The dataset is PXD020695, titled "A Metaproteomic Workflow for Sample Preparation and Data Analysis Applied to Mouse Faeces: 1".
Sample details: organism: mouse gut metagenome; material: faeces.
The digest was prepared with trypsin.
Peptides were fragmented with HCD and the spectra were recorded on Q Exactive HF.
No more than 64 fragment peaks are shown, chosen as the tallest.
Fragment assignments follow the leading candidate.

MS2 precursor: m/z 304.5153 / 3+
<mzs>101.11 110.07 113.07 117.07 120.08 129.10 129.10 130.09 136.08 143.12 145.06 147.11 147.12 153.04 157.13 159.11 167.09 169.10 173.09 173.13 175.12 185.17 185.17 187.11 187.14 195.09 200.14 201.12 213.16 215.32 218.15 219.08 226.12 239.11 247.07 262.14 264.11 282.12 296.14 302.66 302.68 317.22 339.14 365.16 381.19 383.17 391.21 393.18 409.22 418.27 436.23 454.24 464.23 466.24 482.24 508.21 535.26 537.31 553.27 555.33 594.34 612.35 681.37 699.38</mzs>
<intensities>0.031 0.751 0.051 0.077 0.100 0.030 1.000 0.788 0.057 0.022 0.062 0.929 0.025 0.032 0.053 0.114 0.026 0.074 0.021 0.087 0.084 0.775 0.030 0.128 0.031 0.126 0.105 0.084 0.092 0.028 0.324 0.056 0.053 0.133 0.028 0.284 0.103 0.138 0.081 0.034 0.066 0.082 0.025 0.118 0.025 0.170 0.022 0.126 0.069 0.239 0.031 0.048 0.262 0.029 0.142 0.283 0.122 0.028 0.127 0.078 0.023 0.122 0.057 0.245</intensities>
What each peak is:
- y1, 147.11
- y2, 218.15
- y3, 317.22
- y3^2, 159.11
- y4, 418.27
- y5, 555.33
- y6, 612.35
- y7, 699.38
- b2, 213.16
- y1-H2O, 129.10
- y1-NH3, 130.09
- y2-H2O, 200.14
- y2-NH3, 201.12
- y5-H2O, 537.31
- y6-H2O, 594.34
- y7-H2O, 681.37
- a2, 185.17
- internal-SG-CO, 117.07
- internal-SG, 145.06
- internal-GH-CO, 167.09
- internal-VS-H2O, 169.10
- internal-VS, 187.11
- internal-GH, 195.09
- internal-HT, 239.11
- internal-SGH-H2O, 264.11
- internal-SGH, 282.12
- internal-GHT, 296.14
- internal-VSGH, 381.19
- internal-SGHT, 383.17
- internal-HTVA, 409.22
- K immonium, 101.11
- H immonium, 110.07
Candidates, best first:
#1 LVSGHTVAK, near certain, 99%
Modified residues: none
Share of listed intensity explained: 74%
Bond coverage: 7 of 8
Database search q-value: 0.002
Neutral mass: 910.524 Da
Residues whose order the peaks leave open: L1-V2